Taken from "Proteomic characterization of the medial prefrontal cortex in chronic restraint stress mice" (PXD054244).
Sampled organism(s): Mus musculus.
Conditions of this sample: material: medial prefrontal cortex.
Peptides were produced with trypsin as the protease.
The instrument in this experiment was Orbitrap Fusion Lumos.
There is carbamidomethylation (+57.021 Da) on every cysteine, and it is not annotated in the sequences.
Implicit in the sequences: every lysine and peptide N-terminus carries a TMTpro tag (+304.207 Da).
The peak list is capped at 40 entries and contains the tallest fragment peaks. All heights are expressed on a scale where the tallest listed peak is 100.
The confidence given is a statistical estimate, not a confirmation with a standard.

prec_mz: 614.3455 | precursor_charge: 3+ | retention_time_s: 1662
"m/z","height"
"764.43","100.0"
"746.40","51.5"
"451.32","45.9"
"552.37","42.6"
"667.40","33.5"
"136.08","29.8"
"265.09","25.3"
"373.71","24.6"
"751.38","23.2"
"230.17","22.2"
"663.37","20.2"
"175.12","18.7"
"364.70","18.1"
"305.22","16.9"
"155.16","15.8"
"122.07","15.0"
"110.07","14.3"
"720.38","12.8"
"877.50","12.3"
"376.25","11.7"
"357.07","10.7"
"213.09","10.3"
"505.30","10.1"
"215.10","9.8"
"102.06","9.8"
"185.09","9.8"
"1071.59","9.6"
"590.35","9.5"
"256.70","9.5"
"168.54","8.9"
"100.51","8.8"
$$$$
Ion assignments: imm(E) = 102.06 | tag ion = 305.22 | b1 = 376.25 | y1 = 451.32 | b2 = 505.30 | y2 = 552.37 | b4 = 663.37 | y3 = 667.40 | b5-H2O = 746.40 | b6 = 877.50
Candidate peptides: {"AEGTTIAEPDTK": "99%"}
Chemical formula: C67[13C]14H135N15[15N]4O28
Calculated monoisotopic mass: 1840.0075 Da
Precursor mass error: +3.9 ppm
Source protein: CapZ-interacting protein (Rcsd1, Q3UZA1)
Protein positions: 357-368
Organism: Mus musculus
Measured neutral mass: 1840.015 Da
Order not shown by the fragments: G3-T4, T5-I6, A7-P9